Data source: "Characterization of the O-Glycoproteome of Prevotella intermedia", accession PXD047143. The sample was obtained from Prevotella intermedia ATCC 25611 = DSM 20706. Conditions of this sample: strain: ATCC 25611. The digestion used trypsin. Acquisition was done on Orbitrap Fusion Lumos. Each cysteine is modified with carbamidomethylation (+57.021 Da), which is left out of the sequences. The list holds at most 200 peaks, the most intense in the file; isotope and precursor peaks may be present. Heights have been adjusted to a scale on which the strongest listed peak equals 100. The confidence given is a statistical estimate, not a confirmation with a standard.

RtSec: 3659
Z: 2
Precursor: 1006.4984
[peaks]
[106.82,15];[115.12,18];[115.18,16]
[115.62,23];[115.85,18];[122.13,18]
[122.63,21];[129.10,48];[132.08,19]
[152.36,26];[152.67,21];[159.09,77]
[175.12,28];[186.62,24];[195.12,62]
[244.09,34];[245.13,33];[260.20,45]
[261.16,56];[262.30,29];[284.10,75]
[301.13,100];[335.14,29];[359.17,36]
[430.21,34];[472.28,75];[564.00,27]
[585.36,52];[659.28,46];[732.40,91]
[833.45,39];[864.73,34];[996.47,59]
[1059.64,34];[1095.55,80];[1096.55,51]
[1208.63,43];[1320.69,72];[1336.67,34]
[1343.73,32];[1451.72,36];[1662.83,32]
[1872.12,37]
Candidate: WNLFDQIVM(diox)TPNFLNK
Est. probability: 90%
Modified residues: dioxidation on M9; Formula: C93H138N22O26S; Precursor mass error: -2.5 ppm; Explained intensity: 49%; Backbone bonds with an ion: 8 of 15; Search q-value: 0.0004
Labelled peaks:
  261.16 y2
  732.40 y6
  833.45 y7
  996.47 y8
  1095.55 y9
  1208.63 y10
  1451.72 y12
  301.13 b2
  129.10 y1-H2O
  284.10 b2-NH3
  659.28 b5-NH3
  244.09 internal DQ
  359.17 internal PNF
  159.09 W immonium
  1096.55 y9 isotope